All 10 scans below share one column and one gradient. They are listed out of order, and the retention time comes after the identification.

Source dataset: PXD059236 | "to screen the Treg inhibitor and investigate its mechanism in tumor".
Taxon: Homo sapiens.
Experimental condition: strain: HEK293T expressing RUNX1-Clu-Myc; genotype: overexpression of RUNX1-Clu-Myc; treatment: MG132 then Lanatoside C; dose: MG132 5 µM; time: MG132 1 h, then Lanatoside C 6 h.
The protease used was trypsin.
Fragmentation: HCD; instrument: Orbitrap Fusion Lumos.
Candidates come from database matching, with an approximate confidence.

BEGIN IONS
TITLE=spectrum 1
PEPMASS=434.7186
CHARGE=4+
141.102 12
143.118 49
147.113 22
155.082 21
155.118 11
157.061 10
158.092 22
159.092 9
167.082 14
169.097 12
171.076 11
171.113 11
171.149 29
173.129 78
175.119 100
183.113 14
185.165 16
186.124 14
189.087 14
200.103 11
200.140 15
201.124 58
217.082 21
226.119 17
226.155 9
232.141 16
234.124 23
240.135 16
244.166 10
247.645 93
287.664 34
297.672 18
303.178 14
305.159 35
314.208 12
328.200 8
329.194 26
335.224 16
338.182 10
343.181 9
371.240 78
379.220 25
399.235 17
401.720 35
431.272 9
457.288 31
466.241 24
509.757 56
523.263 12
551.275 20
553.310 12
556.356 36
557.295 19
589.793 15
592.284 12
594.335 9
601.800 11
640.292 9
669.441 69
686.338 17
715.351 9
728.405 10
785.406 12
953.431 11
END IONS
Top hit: AKQAATM[Oxidation]SEVEWRGR
Chance of being right: 99%
Alternatives: none in contention
Annotated peaks: y1 +R 175.119, y2 +G 232.141, y4(2+) +WR 287.664, y6(2+) +VE 401.720, y7(2+) +E 466.241, y8(2+) +S 509.757, b2 +AK 200.140, b3 +Q 328.200, b4 +A 399.235, y1-NH3 158.092, y4-NH3 557.295, y5-NH3 686.338, y5-H2O(2+) 343.181, y6-NH3 785.406, b2-NH3 183.113, b6-H2O 553.310, a4 371.240, imm. W 159.092
Likely interfering peptide: TVIVKGPR (2+, m/z 435.28): b2 201.124, b3 314.208, y3 329.194, y4 457.288, y5 556.356, y6 669.441
RT (min): 17.5

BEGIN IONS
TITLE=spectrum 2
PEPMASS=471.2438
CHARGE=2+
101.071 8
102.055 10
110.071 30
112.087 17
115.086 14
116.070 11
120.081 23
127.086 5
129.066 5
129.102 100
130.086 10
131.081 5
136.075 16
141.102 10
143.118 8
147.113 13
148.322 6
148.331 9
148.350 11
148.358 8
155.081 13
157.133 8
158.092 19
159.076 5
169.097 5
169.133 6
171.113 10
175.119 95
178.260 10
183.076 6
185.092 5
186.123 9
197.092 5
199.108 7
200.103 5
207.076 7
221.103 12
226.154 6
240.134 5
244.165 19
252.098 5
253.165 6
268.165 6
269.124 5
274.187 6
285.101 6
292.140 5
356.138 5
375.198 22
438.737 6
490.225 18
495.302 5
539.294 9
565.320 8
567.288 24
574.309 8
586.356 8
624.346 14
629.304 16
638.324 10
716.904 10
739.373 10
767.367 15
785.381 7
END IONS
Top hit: [Gln->pyro-Glu]-QAIRDAER
Chance of being right: 99%
Alternatives: none in contention
Annotated peaks: y1 +R 175.119, y3 +AE 375.198, y4 +D 490.225, b2 +[Gln->pyro-Glu]-QA 183.076, b5 +IRD 567.288, b6 +A 638.324, b7 +E 767.367, y1-NH3 158.092, y5-NH3 629.304, a2 155.081, a3 268.165, a5 539.294, a7 739.373, imm. Q 101.071, imm. E 102.055, imm. R-NH3 112.087
RT (min): 18.3

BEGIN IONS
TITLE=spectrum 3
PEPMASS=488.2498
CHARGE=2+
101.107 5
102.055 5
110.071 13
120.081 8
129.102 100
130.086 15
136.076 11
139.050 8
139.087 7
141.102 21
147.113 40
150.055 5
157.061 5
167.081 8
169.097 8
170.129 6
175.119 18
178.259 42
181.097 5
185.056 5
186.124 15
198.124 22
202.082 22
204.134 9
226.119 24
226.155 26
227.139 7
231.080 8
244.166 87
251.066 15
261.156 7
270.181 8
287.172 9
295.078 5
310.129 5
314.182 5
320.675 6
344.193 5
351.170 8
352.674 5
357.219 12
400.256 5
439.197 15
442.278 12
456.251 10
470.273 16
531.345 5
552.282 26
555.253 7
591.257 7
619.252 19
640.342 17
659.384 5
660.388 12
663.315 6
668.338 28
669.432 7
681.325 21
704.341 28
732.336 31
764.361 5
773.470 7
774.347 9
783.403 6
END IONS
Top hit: M[Oxidation]DERALPK
Chance of being right: 98%
Alternatives: none in contention
Annotated peaks: y1 +K 147.113, y2 +P 244.166, y6(2+) 357.219, b5 619.252, b5(2+) 310.129, b6 +L 732.336, y1-H2O 129.102, y1-NH3 130.086, y2-H2O 226.155, y2-NH3 227.139, b5-CH4SO 555.253, b6-CH4SO 668.338, a5 591.257, a6 704.341, precursor-CH4SO(2+) 456.251, int. ERAL 470.273, imm. K 101.107, imm. E 102.055
RT (min): 15.6

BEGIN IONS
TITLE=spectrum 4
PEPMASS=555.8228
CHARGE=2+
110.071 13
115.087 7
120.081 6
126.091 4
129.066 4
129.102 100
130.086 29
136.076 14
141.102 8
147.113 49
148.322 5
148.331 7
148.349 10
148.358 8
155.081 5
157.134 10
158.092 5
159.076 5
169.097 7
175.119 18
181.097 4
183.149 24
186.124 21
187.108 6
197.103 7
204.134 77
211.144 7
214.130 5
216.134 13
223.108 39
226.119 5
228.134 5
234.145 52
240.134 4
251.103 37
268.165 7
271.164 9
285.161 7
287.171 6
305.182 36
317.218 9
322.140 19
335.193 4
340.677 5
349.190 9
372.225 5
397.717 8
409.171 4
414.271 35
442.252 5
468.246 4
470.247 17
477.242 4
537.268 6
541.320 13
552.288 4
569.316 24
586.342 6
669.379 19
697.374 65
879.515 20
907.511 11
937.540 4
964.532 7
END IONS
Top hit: GRQQVQPLGK
Chance of being right: 99%
Alternatives: none in contention
Annotated peaks: y1 +K 147.113, y2 +G 204.134, y3 +L 317.218, y4 +P 414.271, b2 +GR 214.130, b4 +QQ 470.247, b5 +V 569.316, b5(2+) 285.161, b6 +Q 697.374, b6(2+) 349.190, b7(2+) +P 397.717, b8 +L 907.511, b9 +G 964.532, y1-H2O 129.102, y1-NH3 130.086, y2-H2O 186.124, y2-NH3 187.108, b2-NH3 197.103, b5-NH3 552.288, b6-NH3(2+) 340.677, a4 442.252, a5 541.320, a6 669.379, a8 879.515, int. PLG 268.165
RT (min): 15.4

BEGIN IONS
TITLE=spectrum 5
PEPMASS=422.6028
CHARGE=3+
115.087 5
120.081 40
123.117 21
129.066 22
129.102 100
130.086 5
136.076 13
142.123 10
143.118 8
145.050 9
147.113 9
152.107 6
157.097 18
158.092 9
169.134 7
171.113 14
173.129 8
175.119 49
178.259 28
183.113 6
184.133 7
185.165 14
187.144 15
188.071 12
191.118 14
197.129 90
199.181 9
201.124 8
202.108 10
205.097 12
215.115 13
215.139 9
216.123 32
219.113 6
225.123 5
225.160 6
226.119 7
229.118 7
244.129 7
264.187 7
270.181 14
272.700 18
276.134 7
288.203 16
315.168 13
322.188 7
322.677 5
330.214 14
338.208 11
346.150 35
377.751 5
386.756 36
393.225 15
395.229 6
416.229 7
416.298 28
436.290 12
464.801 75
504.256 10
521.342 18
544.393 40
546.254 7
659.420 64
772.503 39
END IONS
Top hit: [Gln->pyro-Glu]-QILGVIDKKLR
Chance of being right: 99%
Alternatives: none in contention
Annotated peaks: y1 +R 175.119, y2 +L 288.203, y3 +K 416.298, y4 +K 544.393, y4(2+) 272.700, y5 +D 659.420, y5(2+) 330.214, y6 +I 772.503, y6(2+) 386.756, y7(2+) +V 436.290, y8(2+) +G 464.801, y9(2+) +L 521.342, b2 +[Gln->pyro-Glu]-QI 225.123, b3 +L 338.208, b4 +G 395.229, y1-NH3 158.092, y4-NH3(2+) 264.187, y6-H2O(2+) 377.751, a2 197.129, int. GV-CO 129.102, int. LG-CO 143.118, int. GV 157.097, int. LG 171.113, int. ID-CO 201.124, int. ID 229.118, int. DK 244.129, int. LGV 270.181
RT (min): 39.9

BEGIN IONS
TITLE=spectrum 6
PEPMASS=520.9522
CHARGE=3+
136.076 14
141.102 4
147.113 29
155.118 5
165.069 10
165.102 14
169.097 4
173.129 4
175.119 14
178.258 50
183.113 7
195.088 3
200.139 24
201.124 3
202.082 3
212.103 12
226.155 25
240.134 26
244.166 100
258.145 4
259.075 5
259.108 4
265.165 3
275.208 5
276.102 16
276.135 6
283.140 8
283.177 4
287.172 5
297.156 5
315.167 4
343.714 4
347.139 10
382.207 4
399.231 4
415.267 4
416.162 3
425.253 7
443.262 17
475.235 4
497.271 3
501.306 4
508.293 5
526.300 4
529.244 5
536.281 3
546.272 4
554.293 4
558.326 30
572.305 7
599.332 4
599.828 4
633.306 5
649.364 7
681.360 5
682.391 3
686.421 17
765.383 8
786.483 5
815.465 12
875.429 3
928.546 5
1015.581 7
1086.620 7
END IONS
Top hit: AKM[Oxidation]QASIEKGGSLPK
Chance of being right: 99%
Alternatives: none in contention
Annotated peaks: y1 +K 147.113, y2 +P 244.166, y5 +GSL 501.306, y6 +G 558.326, y7 +K 686.421, y7(2+) 343.714, y8 +E 815.465, y9 +I 928.546, y10 +S 1015.581, y10(2+) 508.293, y11 +A 1086.620, y13(2+) +M[Oxidation]Q 681.360, y14(3+) +K 497.271, b2 +AK 200.139, b4 +M[Oxidation]Q 475.235, b5 +A 546.272, b6 +S 633.306, b8 +IE 875.429, y2-H2O 226.155, y8-H2O(2+) 399.231, y12-NH3(2+) 599.332, y13-CH4SO(2+) 649.364, b2-NH3 183.113, b3-CH4SO 283.177, b5-NH3 529.244, b7-CH4SO 682.391, int. SI-CO 173.129, int. SI 201.124, int. GGS 202.082, int. EK-H2O 240.134, int. EK 258.145, int. M[Oxidation]Q 276.102, int. EKG-H2O 297.156, int. EKG 315.167, int. M[Oxidation]QA 347.139, y12-NH3(2+) 13C 599.828
RT (min): 15.6

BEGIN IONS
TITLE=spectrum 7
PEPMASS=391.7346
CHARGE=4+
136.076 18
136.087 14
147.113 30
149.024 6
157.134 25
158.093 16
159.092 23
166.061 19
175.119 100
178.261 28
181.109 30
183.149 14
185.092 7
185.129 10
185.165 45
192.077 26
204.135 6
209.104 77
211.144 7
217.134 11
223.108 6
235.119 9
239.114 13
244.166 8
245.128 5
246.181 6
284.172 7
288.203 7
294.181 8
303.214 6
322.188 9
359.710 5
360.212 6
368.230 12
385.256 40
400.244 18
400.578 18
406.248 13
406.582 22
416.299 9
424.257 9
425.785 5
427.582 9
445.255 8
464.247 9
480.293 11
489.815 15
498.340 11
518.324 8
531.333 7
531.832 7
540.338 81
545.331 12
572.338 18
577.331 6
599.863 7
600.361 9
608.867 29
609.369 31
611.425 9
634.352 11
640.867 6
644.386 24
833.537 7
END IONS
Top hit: VIAHTQM[Oxidation]RLLPLR
Chance of being right: 99%
Alternatives: none in contention
Annotated peaks: y1 +R 175.119, y2 +L 288.203, y3 +P 385.256, y4 +L 498.340, y5 +L 611.425, y9(2+) 572.338, y10(2+) +H 640.867, y10(3+) 427.582, y1-NH3 158.093, y3-NH3 368.230, y9-CH4SO(2+) 540.338, y10-CH4SO(2+) 608.867, a2 185.165, int. IAH 322.188, y10-CH4SO(2+) 13C 609.369
RT (min): 25.0

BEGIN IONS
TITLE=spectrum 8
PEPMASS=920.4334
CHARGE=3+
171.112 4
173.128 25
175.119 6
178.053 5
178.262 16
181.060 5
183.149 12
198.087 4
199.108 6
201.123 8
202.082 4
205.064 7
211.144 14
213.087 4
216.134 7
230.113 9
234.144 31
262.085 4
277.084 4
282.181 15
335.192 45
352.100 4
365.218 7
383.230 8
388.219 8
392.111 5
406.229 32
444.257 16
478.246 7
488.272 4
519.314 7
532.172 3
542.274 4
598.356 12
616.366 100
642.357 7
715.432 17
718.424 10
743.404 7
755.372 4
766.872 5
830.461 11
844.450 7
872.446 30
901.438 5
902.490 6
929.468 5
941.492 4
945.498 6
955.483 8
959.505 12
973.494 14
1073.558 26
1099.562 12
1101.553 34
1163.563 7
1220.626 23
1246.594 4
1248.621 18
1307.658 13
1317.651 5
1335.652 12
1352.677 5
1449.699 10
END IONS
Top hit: SLSRPTTETQFSNM[Oxidation]GM[Oxidation]EDVPLATSK
Chance of being right: 99%
Alternatives: none in contention
Annotated peaks: y2 +SK 234.144, y3 +T 335.192, y4 +A 406.229, y5 +L 519.314, y6 +P 616.366, y7 +V 715.432, y8 +D 830.461, y9 +E 959.505, y11 +GM[Oxidation] 1163.563, b2 +SL 201.123, b4 +SR 444.257, b6 +PT 642.357, b7 +T 743.404, b8 +E 872.446, b9 +T 973.494, b10 +Q 1101.553, b11 +F 1248.621, b12 +S 1335.652, b13 +N 1449.699, y2-H2O 216.134, y4-H2O 388.219, y6-H2O 598.356, y9-H2O 941.492, y11-CH4SO 1099.562, y12-CH4SO 1246.594, b9-H2O 955.483, b9-H2O(2+) 478.246, b10-H2O(2+) 542.274, b12-H2O 1317.651, a2 173.128, a8 844.450, a9 945.498, a10 1073.558, a11 1220.626, a12 1307.658, int. PT-CO 171.112, int. PL-CO 183.149, int. PT 199.108, int. SN 202.082, int. M[Oxidation]G 205.064, int. PL 211.144, int. TQ 230.113, int. NM[Oxidation] 262.085, int. M[Oxidation]E 277.084, int. PLA 282.181, int. M[Oxidation]GM[Oxidation] 352.100, int. PLAT 383.230, int. M[Oxidation]ED 392.111
RT (min): 29.0

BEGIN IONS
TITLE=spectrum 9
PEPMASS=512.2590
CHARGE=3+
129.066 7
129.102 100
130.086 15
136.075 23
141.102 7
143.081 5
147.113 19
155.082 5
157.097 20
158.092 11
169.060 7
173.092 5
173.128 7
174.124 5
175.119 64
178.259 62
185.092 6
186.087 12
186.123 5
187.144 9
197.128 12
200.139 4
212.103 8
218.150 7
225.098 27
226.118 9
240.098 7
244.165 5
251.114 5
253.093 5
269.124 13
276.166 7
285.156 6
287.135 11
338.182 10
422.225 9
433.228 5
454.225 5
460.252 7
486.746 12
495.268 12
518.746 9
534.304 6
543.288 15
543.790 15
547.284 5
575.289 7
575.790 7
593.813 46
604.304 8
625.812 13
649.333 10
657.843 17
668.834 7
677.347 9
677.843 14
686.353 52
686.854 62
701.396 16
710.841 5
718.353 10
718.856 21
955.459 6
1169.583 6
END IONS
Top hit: VGQTIERM[Oxidation]GSGVER
Chance of being right: 99%
Alternatives: none in contention
Annotated peaks: y1 +R 175.119, y4 +GVE 460.252, y5 +S 547.284, y6 +G 604.304, y8(2+) +RM[Oxidation] 454.225, y9(2+) +E 518.746, y10(2+) +I 575.289, y11(2+) +T 625.812, y13(2+) +GQ 718.353, b2 +VG 157.097, b3 +Q 285.156, y1-NH3 158.092, y2-NH3 287.135, y8-CH4SO(2+) 422.225, y9-CH4SO(2+) 486.746, y10-CH4SO(2+) 543.288, y11-CH4SO(2+) 593.813, y13-CH4SO(2+) 686.353, a2 129.102, y10-CH4SO(2+) 13C 543.790, y10(2+) 13C 575.790, y13-CH4SO(2+) 13C 686.854
RT (min): 16.5

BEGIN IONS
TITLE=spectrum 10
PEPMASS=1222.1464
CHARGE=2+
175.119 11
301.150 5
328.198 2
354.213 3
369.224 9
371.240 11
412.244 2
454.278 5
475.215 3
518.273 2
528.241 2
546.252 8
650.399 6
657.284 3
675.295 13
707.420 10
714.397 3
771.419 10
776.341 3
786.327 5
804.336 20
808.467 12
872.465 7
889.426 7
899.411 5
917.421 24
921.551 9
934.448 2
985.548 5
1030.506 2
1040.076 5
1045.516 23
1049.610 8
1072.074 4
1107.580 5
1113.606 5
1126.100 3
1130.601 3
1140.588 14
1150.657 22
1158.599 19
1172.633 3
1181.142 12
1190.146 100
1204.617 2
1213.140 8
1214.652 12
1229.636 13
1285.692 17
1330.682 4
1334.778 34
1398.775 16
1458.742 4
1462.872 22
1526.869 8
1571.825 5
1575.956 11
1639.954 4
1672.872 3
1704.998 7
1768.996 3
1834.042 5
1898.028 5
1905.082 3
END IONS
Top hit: KGDSSAEELKLATQLTGPVM[Oxidation]PVR
Chance of being right: 99%
Alternatives: none in contention
Annotated peaks: y1 +R 175.119, y3 +PV 371.240, y4 +M[Oxidation] 518.273, y6 +PV 714.397, y7 +G 771.419, y8 +T 872.465, y9 +L 985.548, y10 +Q 1113.606, y11 +T 1214.652, y12 +A 1285.692, y13 +L 1398.775, y14 +K 1526.869, y15 +L 1639.954, y16 +E 1768.996, y17 +E 1898.028, y20(2+) +SSA 1072.074, b3 +KGD 301.150, b5 +SS 475.215, b6 +A 546.252, b7 +E 675.295, b8 +E 804.336, b9 +L 917.421, b10 +K 1045.516, b11 +L 1158.599, b12 +A 1229.636, b13 +T 1330.682, b14 +Q 1458.742, b15 +L 1571.825, b16 +T 1672.872, y3-NH3 354.213, y4-CH4SO 454.278, y6-CH4SO 650.399, y7-CH4SO 707.420, y8-CH4SO 808.467, y9-CH4SO 921.551, y10-CH4SO 1049.610, y11-CH4SO 1150.657, y13-CH4SO 1334.778, y14-CH4SO 1462.872, y15-CH4SO 1575.956, y16-CH4SO 1704.998, y17-CH4SO 1834.042, y18-CH4SO 1905.082, y20-CH4SO(2+) 1040.076, b6-H2O 528.241, b7-H2O 657.284, b8-H2O 786.327, b9-H2O 899.411, b11-H2O 1140.588, a8 776.341, a9 889.426, a11 1130.601, precursor-CH4SO(2+) 1190.146, precursor-H2O(2+) 1213.140
RT (min): 36.9